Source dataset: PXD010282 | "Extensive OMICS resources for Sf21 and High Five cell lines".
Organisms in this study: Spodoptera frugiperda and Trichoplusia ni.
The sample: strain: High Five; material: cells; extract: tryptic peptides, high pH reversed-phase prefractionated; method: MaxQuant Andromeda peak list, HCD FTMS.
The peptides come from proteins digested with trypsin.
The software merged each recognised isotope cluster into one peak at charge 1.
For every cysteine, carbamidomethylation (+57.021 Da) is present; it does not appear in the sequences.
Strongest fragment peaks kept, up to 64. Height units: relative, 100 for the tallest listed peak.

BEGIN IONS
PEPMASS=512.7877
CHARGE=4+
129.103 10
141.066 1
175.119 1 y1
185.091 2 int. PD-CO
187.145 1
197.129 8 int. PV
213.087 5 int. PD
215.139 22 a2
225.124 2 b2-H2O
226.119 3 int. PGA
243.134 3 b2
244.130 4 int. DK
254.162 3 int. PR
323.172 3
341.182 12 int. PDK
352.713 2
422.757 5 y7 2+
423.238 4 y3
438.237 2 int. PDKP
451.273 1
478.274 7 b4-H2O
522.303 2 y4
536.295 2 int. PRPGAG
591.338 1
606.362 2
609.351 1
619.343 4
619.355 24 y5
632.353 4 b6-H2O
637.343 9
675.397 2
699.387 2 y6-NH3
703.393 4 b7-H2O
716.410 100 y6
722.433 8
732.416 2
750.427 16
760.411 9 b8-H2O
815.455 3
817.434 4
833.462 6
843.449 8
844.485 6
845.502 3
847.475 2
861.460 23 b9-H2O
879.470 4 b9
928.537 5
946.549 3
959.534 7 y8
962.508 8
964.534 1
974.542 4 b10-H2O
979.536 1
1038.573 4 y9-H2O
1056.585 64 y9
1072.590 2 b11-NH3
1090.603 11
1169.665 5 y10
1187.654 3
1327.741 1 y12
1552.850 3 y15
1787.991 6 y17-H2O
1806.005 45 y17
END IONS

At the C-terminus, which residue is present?
R, arginine.

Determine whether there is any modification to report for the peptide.
Nope.

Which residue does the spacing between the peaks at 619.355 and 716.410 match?
The spacing comes out at 97.055. That corresponds to proline (P), residue mass 97.053.

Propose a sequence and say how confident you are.
ELPRPGAGTLPDKPPVFTR
Assignment confidence: confident